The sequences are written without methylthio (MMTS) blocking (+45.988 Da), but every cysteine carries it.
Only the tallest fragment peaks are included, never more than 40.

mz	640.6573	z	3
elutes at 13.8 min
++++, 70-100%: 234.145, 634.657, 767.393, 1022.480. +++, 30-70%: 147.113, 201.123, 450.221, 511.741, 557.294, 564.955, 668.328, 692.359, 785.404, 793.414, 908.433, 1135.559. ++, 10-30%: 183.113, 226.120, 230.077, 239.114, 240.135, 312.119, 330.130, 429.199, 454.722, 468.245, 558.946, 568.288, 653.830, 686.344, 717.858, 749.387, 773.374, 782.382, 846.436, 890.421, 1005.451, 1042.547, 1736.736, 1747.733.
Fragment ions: 147.113 = y(1)+; 234.145 = y(2)+; 450.221 = y(4)+; 692.359 = y(6)+; 793.414 = y(7)+; 908.433 = y(8)+; 454.722 = y(8)++; 1022.480 = y(9)+; 511.741 = y(9)++; 1135.559 = y(10)+; 568.288 = y(10)++; 717.858 = y(13)++; 782.382 = y(14)++; 846.436 = y(15)++; 686.344 = b(6)+; 785.404 = b(7)+; 890.421 = y(8)-H2O+; 1005.451 = y(9)-NH3+; 773.374 = y(14)-H2O++; 468.245 = b(4)-H2O+; 668.328 = b(6)-H2O+; 767.393 = b(7)-H2O+; 201.123 = a(2)+; 634.657 = p-H2O+++; 230.077 = int. ND; 312.119 = int. EEA-H2O; 330.130 = int. EEA; 429.199 = int. EEAV
Best candidate: EVKEEAVINDTNKSESK
Reliability: 99%
Mods: none | Molecular formula: C79H134N22O33 | Calculated mass: 1918.9484 Da | Mass error: +0.9 ppm | Intensity explained: 80% | Bonds covered: 12 of 16 | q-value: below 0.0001 | Protein match: Failed axon connections (LOC108254655, A0A3Q0IJ25) | Position in protein: 14-30 | Species: Diaphorina citri | Precursor neutral mass: 1918.950 Da | Residues the ladder does not order: E1-V2, E5-A6, N12-K13, S14-E15

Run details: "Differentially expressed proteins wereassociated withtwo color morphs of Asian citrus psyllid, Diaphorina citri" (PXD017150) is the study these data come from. Species: Diaphorina citri. The study compares protein profiles of blue and non-blue (gray and yellow) color morphs of the Asian citrus psyllid, which differ in flight capacity and in how efficiently they transmit the Huanglongbing-associated bacterium. It also asks how infection with that bacterium changes the abundance of immunity-related proteins in each morph. The peptides result from digestion with trypsin. Instrument | Q Exactive.